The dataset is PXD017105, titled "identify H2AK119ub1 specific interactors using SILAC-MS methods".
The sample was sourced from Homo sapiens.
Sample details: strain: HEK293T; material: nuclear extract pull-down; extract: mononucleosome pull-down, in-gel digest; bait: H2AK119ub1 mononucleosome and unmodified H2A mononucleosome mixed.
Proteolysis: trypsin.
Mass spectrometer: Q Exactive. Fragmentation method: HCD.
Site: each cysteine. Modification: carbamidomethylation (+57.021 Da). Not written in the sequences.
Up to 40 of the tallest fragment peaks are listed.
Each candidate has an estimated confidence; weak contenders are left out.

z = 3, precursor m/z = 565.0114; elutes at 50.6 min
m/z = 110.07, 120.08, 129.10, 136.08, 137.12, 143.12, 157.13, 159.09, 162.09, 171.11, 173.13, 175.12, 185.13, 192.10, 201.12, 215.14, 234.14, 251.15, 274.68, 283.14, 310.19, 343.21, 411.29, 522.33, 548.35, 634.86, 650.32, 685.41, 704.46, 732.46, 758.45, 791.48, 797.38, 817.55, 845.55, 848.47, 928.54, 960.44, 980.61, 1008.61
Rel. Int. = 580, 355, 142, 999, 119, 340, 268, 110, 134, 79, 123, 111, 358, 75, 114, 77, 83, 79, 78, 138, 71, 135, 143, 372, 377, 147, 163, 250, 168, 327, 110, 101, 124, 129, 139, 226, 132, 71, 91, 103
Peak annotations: 185.13 = y1 +R[+10.0083] | 411.29 = y3 +LL | 548.35 = y4 +H | 274.68 = y4 2+ | 685.41 = y5 +H | 343.21 = y5 2+ | 848.47 = y6 +Y | 522.33 = b4 | 310.19 = b5 2+ +P | 732.46 = b6 +L | 845.55 = b7 +I | 1008.61 = b8 +Y | 704.46 = a6 | 817.55 = a7 | 980.61 = a8 | 251.15 = int. HL | 110.07 = imm. H | 136.08 = imm. Y
Match: R[+10.0083]ELLPLIYHHLLR[+10.0083]
ID confidence: confident, 99%
PTMs: a heavy SILAC label on R1 and a heavy SILAC label on R13
Molecular formula: C67[13C]12H129N15[15N]8O17
Monoisotopic mass: 1692.0102 Da
Error: +1.3 ppm
Intensity explained: 60%
Order not shown by the fragments: R1-L4